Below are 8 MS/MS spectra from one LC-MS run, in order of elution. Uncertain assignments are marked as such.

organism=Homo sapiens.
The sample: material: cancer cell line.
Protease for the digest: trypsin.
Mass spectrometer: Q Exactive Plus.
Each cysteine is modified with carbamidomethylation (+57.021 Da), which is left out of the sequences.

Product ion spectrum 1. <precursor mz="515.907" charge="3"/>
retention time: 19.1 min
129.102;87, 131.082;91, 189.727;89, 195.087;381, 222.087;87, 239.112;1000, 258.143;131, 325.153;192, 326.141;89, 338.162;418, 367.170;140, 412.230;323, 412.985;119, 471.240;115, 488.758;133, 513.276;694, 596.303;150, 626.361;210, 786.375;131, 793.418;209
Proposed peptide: THSAGTS(+79.97)PTITHQK
Probability correct: 0.70
Alternative assignments: THSAGT(+79.97)SPTITHQK (0.10); none of these (0.20)
Localization is not certain.
Precursor neutral mass: 1544.699 Da
What each peak is, assuming the first:
* 412.230 = y3
* 513.276 = y4
* 626.361 = y5
* 239.112 = b2
* 326.141 = b3
* 129.102 = y1-H2O
* 258.143 = y2-NH3
* 367.170 = internal-THQ

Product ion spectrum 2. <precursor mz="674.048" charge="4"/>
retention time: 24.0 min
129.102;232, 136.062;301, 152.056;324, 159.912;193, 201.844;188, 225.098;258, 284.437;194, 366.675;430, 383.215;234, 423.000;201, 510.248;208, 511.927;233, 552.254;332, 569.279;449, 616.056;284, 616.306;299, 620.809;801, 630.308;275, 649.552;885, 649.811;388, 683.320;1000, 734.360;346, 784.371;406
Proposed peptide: HSQAQS(+79.97)KPTT(+79.97)PEKTDLTNGEHAR
Probability correct: 0.40
Alternative assignments: HSQAQSKPT(+79.97)T(+79.97)PEKTDLTNGEHAR (0.25); HSQAQS(+79.97)KPT(+79.97)TPEKTDLTNGEHAR (0.10); HSQAQSKPTT(+79.97)PEKT(+79.97)DLTNGEHAR (0.05); none of these (0.20)
Localization is not certain.
Precursor neutral mass: 2692.163 Da
What each peak is, assuming the first:
* 383.215 = y3
* 569.279 = y5
* 683.320 = y6
* 784.371 = y7
* 734.360 = y13^2+
* 225.098 = b2
* 552.254 = b5
* 649.552 = precursor-H3PO4^4+

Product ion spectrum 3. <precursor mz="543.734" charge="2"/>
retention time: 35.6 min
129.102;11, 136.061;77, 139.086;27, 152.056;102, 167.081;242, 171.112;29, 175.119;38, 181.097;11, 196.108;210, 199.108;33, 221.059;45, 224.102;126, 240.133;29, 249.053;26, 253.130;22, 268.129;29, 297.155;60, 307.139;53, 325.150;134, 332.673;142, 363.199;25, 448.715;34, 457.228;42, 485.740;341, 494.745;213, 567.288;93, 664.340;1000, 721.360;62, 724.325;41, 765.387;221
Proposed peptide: GS(+79.97)PTPGFSTR
Probability correct: 0.98
Alternative assignments: none close
PTMs: phosphorylation on S2; Theoretical neutral mass: 1085.4543 Da; Explained intensity: 59%; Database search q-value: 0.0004; Precursor neutral mass: 1085.453 Da
What each peak is:
* 175.119 = y1
* 363.199 = y3
* 567.288 = y5
* 664.340 = y6
* 332.673 = y6^2+
* 765.387 = y7
* 224.102 = b3-H3PO4
* 325.150 = b4-H3PO4
* 494.745 = precursor-H3PO4^2+
* 171.112 = internal-PT-CO
* 181.097 = internal-PT-H2O
* 199.108 = internal-PT

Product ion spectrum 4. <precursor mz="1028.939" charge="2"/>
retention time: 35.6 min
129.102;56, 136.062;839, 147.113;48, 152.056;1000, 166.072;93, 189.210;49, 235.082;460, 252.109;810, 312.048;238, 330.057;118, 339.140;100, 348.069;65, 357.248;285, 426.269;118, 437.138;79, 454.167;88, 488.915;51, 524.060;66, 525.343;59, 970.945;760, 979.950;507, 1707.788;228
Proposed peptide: NHSDSSTSESEVSSVS(+79.97)PLK
Probability correct: 0.60
Alternative assignments: NHSDSSTSESEVSS(+79.97)VSPLK (0.10); NHSDSSTSESEVS(+79.97)SVSPLK (0.05); none of these (0.25)
Localization is not certain.
Precursor neutral mass: 2055.863 Da
What each peak is, assuming the first:
* 147.113 = y1
* 357.248 = y3
* 252.109 = b2
* 339.140 = b3
* 454.167 = b4
* 129.102 = y1-H2O
* 426.269 = y4-H3PO4
* 525.343 = y5-H3PO4
* 1707.788 = y17-H3PO4
* 235.082 = b2-NH3
* 437.138 = b4-NH3
* 979.950 = precursor-H3PO4^2+

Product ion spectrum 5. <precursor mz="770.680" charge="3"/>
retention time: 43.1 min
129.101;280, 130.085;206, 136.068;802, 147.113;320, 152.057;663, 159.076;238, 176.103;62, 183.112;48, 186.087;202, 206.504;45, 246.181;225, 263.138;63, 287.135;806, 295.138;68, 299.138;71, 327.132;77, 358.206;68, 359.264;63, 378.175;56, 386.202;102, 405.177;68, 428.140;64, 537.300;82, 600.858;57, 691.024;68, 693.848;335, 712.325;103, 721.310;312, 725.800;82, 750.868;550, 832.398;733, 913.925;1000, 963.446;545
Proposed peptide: TGQVYYNT(+79.97)DDEREGGSVLVK
Probability correct: 0.80
Alternative assignments: TGQVYYNTDDEREGGS(+79.97)VLVK (0.20)
Localization is not certain.
Precursor neutral mass: 2309.018 Da
What each peak is, assuming the first:
* 147.113 = y1
* 246.181 = y2
* 359.264 = y3
* 537.300 = y10^2+
* 159.076 = b2
* 287.135 = b3
* 386.202 = b4
* 712.325 = b6
* 129.101 = y1-H2O
* 130.085 = y1-NH3
* 693.848 = y13-H3PO4^2+
* 750.868 = y14-H3PO4^2+
* 832.398 = y15-H3PO4^2+
* 913.925 = y16-H3PO4^2+
* 358.206 = a4
* 186.087 = internal-GQ
* 263.138 = internal-VY
* 299.138 = internal-YY-CO
* 327.132 = internal-YY

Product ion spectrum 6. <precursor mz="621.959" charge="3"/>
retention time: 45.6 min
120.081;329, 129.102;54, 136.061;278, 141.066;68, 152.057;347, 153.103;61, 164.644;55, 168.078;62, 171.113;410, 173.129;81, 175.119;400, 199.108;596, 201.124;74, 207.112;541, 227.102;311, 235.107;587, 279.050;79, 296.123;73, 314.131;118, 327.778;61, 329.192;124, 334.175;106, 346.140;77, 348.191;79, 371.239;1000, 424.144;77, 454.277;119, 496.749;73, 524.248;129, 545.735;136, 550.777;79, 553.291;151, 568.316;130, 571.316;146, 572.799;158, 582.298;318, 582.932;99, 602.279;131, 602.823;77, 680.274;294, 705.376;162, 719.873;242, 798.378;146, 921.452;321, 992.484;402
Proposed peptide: TPESFVLASEHNT(+79.97)PVR
Probability correct: 0.99
Alternative assignments: none close
PTMs: phosphorylation on T13; Theoretical neutral mass: 1862.8564 Da; Explained intensity: 69%; Precursor neutral mass: 1862.855 Da
What each peak is:
* 175.119 = y1
* 371.239 = y3
* 545.735 = y9^2+
* 602.279 = y10^2+
* 199.108 = b2
* 454.277 = y4-H3PO4
* 568.316 = y5-H3PO4
* 705.376 = y6-H3PO4
* 921.452 = y8-H3PO4
* 992.484 = y9-H3PO4
* 496.749 = y9-H3PO4^2+
* 553.291 = y10-H3PO4^2+
* 602.823 = y11-H3PO4^2+
* 719.873 = y13-H3PO4^2+
* 171.113 = a2
* 207.112 = internal-SF-CO
* 227.102 = internal-PE
* 235.107 = internal-SF
* 296.123 = internal-PES-H2O
* 314.131 = internal-PES
* 334.175 = internal-SFV
* 120.081 = F immonium

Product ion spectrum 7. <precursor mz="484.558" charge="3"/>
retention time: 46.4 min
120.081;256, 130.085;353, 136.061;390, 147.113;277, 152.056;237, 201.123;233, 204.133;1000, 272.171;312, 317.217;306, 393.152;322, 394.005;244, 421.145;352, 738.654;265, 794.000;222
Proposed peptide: ISDAHLADT(+79.97)MIGK
Probability correct: 0.70
Alternative assignments: IS(+79.97)DAHLADTMIGK (0.20)
Localization is not certain.
Precursor neutral mass: 1450.652 Da
What each peak is, assuming the first:
* 147.113 = y1
* 204.133 = y2
* 317.217 = y3
* 201.123 = b2
* 130.085 = y1-NH3

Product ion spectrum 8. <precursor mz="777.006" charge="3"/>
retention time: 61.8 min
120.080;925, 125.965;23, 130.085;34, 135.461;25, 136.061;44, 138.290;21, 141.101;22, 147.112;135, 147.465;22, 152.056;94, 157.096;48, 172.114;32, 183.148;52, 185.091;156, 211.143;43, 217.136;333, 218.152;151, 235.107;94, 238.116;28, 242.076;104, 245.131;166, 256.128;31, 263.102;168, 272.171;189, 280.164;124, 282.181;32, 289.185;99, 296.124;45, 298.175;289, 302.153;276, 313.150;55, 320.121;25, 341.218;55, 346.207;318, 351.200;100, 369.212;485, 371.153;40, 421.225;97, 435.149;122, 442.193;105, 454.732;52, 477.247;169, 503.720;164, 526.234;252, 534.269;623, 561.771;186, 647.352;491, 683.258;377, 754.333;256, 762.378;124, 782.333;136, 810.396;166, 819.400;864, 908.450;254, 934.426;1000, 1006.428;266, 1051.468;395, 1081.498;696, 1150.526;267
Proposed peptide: SPLAPSEGAGS(+79.97)DVFDGDLGMGAAK
Probability correct: 0.90
Alternative assignments: SPLAPS(+79.97)EGAGSDVFDGDLGMGAAK (0.05)
Localization is not certain.
PTMs: phosphorylation on S11; Theoretical neutral mass: 2327.9981 Da; Explained intensity: 73%; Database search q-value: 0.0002; Precursor neutral mass: 2327.996 Da
What each peak is, assuming the first:
* 147.112 = y1
* 218.152 = y2
* 289.185 = y3
* 346.207 = y4
* 477.247 = y5
* 534.269 = y6
* 647.352 = y7
* 762.378 = y8
* 819.400 = y9
* 934.426 = y10
* 1081.498 = y11
* 185.091 = b2
* 298.175 = b3
* 369.212 = b4
* 810.396 = b9
* 130.085 = y1-NH3
* 280.164 = b3-H2O
* 351.200 = b4-H2O
* 1051.468 = b12-H3PO4
* 1150.526 = b13-H3PO4
* 157.096 = a2
* 341.218 = a4
* 183.148 = internal-PL-CO
* 211.143 = internal-PL
* 235.107 = internal-FD-CO
* 238.116 = internal-APS-H2O
* 256.128 = internal-APS
* 263.102 = internal-FD
* 282.181 = internal-PLA
* 302.153 = internal-LGM
* 320.121 = internal-FDG
* 371.153 = internal-PSEG
* 435.149 = internal-FDGD
* 442.193 = internal-PSEGA
* 120.080 = F immonium